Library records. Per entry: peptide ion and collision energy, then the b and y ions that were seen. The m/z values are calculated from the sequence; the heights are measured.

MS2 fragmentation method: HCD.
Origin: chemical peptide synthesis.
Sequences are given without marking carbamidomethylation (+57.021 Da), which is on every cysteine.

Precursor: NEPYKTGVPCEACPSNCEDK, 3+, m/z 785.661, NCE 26
147.113=1% y_1
244.093=34% b_2
262.140=4% y_2
341.146=1% b_3
425.174=20% y_7++
493.751=1% b_9++
504.209=1% b_4
505.189=15% y_8++
540.708=1% y_9++
551.213=3% y_4
573.766=1% b_10++
638.287=7% b_11++
673.806=10% b_12++
685.245=1% y_11++
733.352=2% b_6
733.771=100% y_12++
752.288=4% y_6
753.821=10% b_13++
790.373=4% b_7
849.341=99% y_7
889.441=60% b_8
926.387=5% y_16++
1007.919=3% y_17++
1009.371=32% y_8
1056.445=92% y_18++
1080.408=18% y_9
1146.525=1% b_10
1209.451=8% y_10
1275.567=3% b_11
1346.604=7% b_12
1369.482=3% y_11
1466.534=6% y_12
1506.635=3% b_13

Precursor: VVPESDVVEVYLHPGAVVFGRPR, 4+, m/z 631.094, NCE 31
175.119=6% y_1
199.144=43% b_2
296.197=2% b_3
352.542=3% y_10+++
398.228=10% y_11+++
415.753=2% y_7++
435.923=3% y_12+++
479.783=4% y_9++
485.294=2% y_4
490.277=11% y_13+++
523.300=8% y_14+++
528.309=100% y_10++
566.314=8% y_15+++
596.839=49% y_11++
599.337=19% y_16+++
627.298=14% b_6
632.360=10% y_17+++
632.363=10% y_5
653.381=34% y_12++
670.702=4% y_18+++
699.713=25% y_19+++
734.912=61% y_13++
742.727=5% y_20+++
775.078=65% y_21+++
784.446=45% y_14++
846.436=3% b_16++
848.968=58% y_15++
898.502=47% y_16++
948.036=10% y_17++
1005.550=7% y_18++
1049.066=28% y_19++
1055.611=5% y_10
1113.587=8% y_20++

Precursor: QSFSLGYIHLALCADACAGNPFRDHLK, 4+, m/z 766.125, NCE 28
147.113=22% y_1
216.098=23% b_2
260.197=11% y_2
363.166=6% b_3
397.256=15% y_3
450.198=3% b_4
456.756=8% y_7++
512.283=2% y_4
517.259=2% b_9++
542.288=4% y_9++
577.807=5% y_10++
577.928=4% y_15+++
657.822=7% y_11++
693.341=33% y_12++
722.683=30% y_19+++
750.854=20% y_13++
760.377=32% y_20+++
786.373=20% y_14++
814.732=7% y_21+++
833.739=100% y_22+++
866.388=39% y_15++
871.434=41% y_23+++
900.444=32% y_24+++
912.505=13% y_7
922.930=30% y_16++
949.467=35% y_25+++
958.449=51% y_17++
972.462=7% b_26+++
978.478=13% y_26+++
1014.991=26% y_18++
1083.520=18% y_19++
1140.062=5% y_20++
1146.594=3% b_10
1154.607=3% y_10
1221.594=3% y_21++

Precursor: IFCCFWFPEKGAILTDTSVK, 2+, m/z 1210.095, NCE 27
333.213=9% y_3
434.261=22% y_4
650.336=15% y_6
728.289=11% b_5
763.420=11% y_7
876.504=8% y_8
914.369=25% b_6
1004.562=11% y_10
1061.437=24% b_7
1080.019=20% y_18++
1153.553=38% y_19++
1358.753=100% y_13
1505.821=31% y_14
1543.686=8% b_12
1656.770=9% b_13
1691.900=12% y_15
1985.929=10% b_16

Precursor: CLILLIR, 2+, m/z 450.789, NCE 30
175.119=17% y_1
274.122=36% b_2
288.203=8% y_2
387.206=13% b_3
401.287=20% y_3
514.371=51% y_4
627.455=100% y_5
740.539=12% y_6

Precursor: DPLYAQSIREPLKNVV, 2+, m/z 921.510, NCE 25
213.087=4% b_2
326.171=21% b_3
331.198=2% y_3
459.293=9% y_4
489.234=14% b_4
560.271=13% b_5
587.299=1% b_10++
635.825=2% b_11++
669.429=12% y_6
677.396=3% y_12++
688.330=7% b_6
692.367=3% b_12++
756.414=22% b_13++
758.928=9% y_13++
775.362=4% b_7
798.472=3% y_7
813.436=40% b_14++
815.470=6% y_14++
862.970=88% b_15++
863.996=100% y_15++
888.446=3% b_8
954.573=9% y_8
1044.547=5% b_9
1067.657=3% y_9
1154.689=7% y_10
1173.590=11% b_10
1282.748=5% y_11
1353.785=7% y_12
1383.727=6% b_12
1511.822=1% b_13

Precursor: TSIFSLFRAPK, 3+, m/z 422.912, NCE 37
147.113=40% y_1
189.087=18% b_2
244.166=19% y_2
366.232=10% y_6++
409.748=12% y_7++
471.304=10% y_4
618.372=50% y_5
731.456=40% y_6
818.488=100% y_7
965.557=38% y_8

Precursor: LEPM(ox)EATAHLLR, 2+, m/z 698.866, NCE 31
175.119=6% y_1
243.134=6% b_2
288.203=4% y_2
340.187=1% b_3
355.719=1% y_6++
391.238=1% y_7++
401.287=4% y_3
455.759=2% y_8++
487.222=1% b_4
529.277=10% y_9++
538.346=7% y_4
577.803=100% y_10++
609.383=8% y_5
616.265=1% b_5
642.324=1% y_11++
687.302=1% b_6
710.431=14% y_6
781.468=13% y_7
859.387=1% b_8
910.510=22% y_8
996.445=1% b_9
1057.546=4% y_9
1109.530=1% b_10
1154.599=7% y_10

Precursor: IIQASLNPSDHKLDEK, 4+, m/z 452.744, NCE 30
147.113=21% y_1
227.175=12% b_2
276.155=41% y_2
355.234=17% b_3
356.849=13% y_9+++
385.214=14% y_6++
391.182=4% y_3
426.271=11% b_4
442.727=3% y_7++
486.243=12% y_8++
504.266=12% y_4
513.303=14% b_5
534.770=100% y_9++
591.791=20% y_10++
632.361=6% y_5
691.849=3% y_12++
769.420=11% y_6
884.447=4% y_7
971.479=17% y_8
1068.532=3% y_9